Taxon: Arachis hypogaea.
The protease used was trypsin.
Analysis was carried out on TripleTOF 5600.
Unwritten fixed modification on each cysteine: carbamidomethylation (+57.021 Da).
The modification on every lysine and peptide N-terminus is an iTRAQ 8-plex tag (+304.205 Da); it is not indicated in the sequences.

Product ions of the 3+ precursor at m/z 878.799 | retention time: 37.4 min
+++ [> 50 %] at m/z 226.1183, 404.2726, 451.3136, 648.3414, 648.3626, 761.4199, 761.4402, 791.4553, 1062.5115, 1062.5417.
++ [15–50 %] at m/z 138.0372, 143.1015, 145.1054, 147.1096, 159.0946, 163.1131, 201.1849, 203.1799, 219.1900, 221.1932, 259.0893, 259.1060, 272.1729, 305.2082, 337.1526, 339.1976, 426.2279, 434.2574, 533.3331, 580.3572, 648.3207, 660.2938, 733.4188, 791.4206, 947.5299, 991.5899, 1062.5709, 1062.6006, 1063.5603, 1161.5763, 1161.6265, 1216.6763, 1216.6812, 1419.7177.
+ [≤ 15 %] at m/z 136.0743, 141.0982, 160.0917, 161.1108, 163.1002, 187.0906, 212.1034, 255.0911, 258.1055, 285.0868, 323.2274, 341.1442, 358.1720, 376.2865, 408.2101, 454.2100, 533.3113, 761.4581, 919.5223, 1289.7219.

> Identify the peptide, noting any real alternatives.
VEDLWDVQEPQLSPNEK
Confidence: 99%

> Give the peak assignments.
159.0946 = immonium W; 339.1976 = y3-NH3++; 341.1442 = PNE internal; 376.2865 = a1; 451.3136 = y1; 533.3331 = b2; 580.3572 = y2; 648.3414 = b3; 761.4402 = b4; 791.4553 = y4; 919.5223 = a5; 947.5299 = b5; 991.5899 = y6; 1062.5417 = b6; 1161.6265 = b7; 1216.6812 = y8